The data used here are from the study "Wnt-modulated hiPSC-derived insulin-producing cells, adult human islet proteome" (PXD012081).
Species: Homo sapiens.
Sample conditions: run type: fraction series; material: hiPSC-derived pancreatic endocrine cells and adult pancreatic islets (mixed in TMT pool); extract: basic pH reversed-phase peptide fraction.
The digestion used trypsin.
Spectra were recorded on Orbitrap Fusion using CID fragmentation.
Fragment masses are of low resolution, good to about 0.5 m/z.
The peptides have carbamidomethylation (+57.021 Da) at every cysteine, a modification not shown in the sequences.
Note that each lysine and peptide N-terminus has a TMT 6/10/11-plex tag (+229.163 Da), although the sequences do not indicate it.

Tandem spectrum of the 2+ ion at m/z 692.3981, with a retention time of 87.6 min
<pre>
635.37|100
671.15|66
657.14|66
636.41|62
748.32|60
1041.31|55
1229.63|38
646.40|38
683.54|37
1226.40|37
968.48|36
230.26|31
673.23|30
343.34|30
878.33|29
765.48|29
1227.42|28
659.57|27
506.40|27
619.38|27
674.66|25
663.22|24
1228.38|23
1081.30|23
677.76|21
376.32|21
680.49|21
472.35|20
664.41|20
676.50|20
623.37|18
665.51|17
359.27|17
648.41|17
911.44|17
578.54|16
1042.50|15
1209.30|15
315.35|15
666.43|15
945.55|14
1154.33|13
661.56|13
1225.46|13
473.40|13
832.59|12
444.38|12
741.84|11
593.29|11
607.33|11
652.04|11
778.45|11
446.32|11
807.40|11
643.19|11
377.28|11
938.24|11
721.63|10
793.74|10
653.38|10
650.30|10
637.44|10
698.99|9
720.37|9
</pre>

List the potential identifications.
1. LYIEYGIQR, 99%

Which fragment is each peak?
765.48 (y6) | 878.33 (y7) | 1041.31 (y8) | 343.34 (b1) | 506.40 (b2) | 619.38 (b3) | 748.32 (b4) | 911.44 (b5) | 968.48 (b6) | 315.35 (a1) | 683.54 (precursor-H2O++) | 1042.50 (y8 iso1)

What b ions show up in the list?
b1, b2, b3, b4, b5 and b6.